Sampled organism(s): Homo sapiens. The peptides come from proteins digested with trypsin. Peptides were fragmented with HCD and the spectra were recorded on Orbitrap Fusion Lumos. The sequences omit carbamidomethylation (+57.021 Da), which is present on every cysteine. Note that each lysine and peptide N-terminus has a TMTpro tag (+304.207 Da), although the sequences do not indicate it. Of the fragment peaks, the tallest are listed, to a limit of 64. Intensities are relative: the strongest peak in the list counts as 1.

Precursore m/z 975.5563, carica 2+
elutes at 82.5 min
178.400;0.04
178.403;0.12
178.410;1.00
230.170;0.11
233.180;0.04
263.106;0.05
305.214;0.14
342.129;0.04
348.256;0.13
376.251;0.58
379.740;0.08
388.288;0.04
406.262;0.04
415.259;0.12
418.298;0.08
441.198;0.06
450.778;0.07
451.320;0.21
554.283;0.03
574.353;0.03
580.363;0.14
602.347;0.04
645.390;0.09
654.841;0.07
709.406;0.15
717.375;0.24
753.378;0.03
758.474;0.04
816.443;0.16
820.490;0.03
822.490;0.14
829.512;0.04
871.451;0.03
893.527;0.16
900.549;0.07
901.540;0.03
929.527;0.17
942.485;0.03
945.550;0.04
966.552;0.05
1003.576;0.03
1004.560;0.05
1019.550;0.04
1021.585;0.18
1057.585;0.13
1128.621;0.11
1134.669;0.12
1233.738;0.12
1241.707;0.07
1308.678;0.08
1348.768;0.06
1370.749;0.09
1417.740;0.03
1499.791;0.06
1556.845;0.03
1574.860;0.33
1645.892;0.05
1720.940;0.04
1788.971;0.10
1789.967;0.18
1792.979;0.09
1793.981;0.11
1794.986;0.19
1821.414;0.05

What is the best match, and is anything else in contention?
APEDVIQALEEK, 99%

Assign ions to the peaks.
305.214 whole tag; 342.129 int PED; 348.256 a(1); 376.251 b(1); 441.198 int PEDV; 451.320 y(1); 554.283 int PEDVI; 574.353 a(3); 580.363 y(2); 602.347 b(3); 709.406 y(3); 717.375 b(4); 816.443 b(5); 822.490 y(4); 893.527 y(5); 929.527 b(6); 966.552 p-H2O^2; 1003.576 y(6)-H2O; 1004.560 y(6)-NH3; 1021.585 y(6); 1057.585 b(7); 1128.621 b(8); 1134.669 y(7); 1233.738 y(8); 1241.707 b(9); 1348.768 y(9); 1370.749 b(10); 1499.791 b(11); 1556.845 y(11)-H2O; 1574.860 y(11)

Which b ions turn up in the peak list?
b1, b3, b4, b5, b6, b7, b8, b9, b10 and b11.

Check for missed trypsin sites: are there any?
No, none.